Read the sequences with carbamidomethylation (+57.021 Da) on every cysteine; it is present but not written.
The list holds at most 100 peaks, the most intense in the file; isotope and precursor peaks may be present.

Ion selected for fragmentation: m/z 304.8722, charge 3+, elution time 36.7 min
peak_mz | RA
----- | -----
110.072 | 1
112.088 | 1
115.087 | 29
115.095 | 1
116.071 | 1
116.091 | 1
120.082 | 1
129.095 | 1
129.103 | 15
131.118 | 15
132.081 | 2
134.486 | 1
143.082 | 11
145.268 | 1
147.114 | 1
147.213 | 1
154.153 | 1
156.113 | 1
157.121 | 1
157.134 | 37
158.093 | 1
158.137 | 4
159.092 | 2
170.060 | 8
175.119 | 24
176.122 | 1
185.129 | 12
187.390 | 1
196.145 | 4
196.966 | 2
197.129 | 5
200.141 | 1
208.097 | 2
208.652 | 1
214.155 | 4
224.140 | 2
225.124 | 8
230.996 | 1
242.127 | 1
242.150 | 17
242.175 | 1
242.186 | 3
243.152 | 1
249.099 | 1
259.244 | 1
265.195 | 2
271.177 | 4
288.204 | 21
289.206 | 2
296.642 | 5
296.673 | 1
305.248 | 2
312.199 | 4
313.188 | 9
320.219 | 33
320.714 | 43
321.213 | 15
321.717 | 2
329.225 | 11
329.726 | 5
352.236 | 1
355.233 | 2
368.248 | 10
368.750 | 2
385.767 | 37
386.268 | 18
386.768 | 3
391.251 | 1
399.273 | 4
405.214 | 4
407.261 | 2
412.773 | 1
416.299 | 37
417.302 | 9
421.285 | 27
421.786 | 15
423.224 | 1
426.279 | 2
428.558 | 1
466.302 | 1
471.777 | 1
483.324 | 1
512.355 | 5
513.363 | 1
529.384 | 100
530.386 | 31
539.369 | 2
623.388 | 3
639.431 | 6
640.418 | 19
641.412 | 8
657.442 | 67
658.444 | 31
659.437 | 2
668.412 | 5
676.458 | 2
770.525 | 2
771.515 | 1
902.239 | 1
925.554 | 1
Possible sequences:
1. AALQLKLR (prob. 0.99)
Molecular formula: C41H77N13O10
Calculated mass: 911.5916 Da
Backbone bonds with an ion: 7 of 7
Species: Homo sapiens
Neutral mass: 911.595 Da
Matched peaks:
112.088	imm(R-NH3)
115.087	a(2)
116.091	a(2) isotope
143.082	b(2)
157.134	int AL-CO
158.093	y(1)-NH3
158.137	int AL-CO isotope
175.119	y(1)
176.122	y(1) isotope
185.129	int AL
200.141	y(3)-NH3^2+
208.652	y(3)^2+
214.155	int LQ-CO
242.150	int LQ
242.186	int LK
243.152	int LQ isotope
265.195	y(4)^2+
271.177	y(2)-NH3
288.204	y(2)
289.206	y(2) isotope
313.188	int ALQ
320.714	y(5)-NH3^2+
321.213	y(5)-NH3^2+ isotope
321.717	y(5)-NH3^2+ 2nd isotope
329.225	y(5)^2+
329.726	y(5)^2+ isotope
355.233	int LQL
385.767	y(6)^2+
386.268	y(6)^2+ isotope
386.768	y(6)^2+ 2nd isotope
399.273	y(3)-NH3
412.773	y(7)-NH3^2+
416.299	y(3)
417.302	y(3) isotope
421.285	y(7)^2+
421.786	y(7)^2+ isotope
512.355	y(4)-NH3
529.384	y(4)
530.386	y(4) isotope
640.418	y(5)-NH3
657.442	y(5)
658.444	y(5) isotope
770.525	y(6)

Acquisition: Material from Homo sapiens was analysed. Peptides were produced with trypsin as the protease. Fragmentation | HCD.